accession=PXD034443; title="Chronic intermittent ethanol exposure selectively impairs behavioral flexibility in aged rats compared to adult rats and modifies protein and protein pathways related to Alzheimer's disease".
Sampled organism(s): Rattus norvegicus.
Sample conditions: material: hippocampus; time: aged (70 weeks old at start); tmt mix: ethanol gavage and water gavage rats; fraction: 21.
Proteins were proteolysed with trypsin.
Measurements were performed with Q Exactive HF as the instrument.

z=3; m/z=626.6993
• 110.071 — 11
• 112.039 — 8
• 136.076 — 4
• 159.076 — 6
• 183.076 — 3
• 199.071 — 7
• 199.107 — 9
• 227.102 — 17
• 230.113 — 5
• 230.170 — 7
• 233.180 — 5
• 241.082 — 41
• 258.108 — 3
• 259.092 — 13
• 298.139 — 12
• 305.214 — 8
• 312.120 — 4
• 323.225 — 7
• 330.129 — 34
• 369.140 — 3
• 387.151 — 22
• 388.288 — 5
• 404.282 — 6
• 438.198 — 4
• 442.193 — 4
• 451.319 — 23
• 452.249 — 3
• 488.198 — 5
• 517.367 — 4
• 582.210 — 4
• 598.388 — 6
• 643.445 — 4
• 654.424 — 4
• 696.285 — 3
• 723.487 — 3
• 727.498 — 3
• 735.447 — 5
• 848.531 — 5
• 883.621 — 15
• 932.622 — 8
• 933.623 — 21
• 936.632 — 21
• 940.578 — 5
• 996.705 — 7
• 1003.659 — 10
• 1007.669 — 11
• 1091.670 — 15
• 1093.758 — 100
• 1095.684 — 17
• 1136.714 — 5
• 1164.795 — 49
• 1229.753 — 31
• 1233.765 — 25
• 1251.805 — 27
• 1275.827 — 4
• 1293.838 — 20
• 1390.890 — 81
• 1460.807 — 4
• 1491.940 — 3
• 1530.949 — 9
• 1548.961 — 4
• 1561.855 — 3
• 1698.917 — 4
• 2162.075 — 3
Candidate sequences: {"[Acetyl]-SEAGTPEAPIK[TMTpro]K[TMTpro]": 0.99}
Molecular formula: C71[13C]14H142N16[15N]4O26; Precursor mass error: +0.3 ppm; Cleavages seen: 10 of 11; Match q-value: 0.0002; Species: Rattus norvegicus; Order not shown by the fragments: S1-E2
Peak labels: y1 (451.319), y2 (883.621), y3 (996.705), y4 (1093.758), y5 (1164.795), y6 (1293.838), y7 (1390.890), y8 (1491.940), y9 (1548.961), b2 (259.092), b3 (330.129), b4 (387.151), b5 (488.198), y6-18 (1275.827), y9-18 (1530.949), b2-18 (241.082), b3-18 (312.120), b4-18 (369.140), b7-18 (696.285), internal-GT (159.076), internal-TP (199.107), internal-PE (227.102), internal-AGT (230.113), internal-EAG (258.108), internal-PEA (298.139), internal-PIK[TMTpro] (643.445), internal-PEAPIK[TMTpro] (940.578), whole tag (305.214)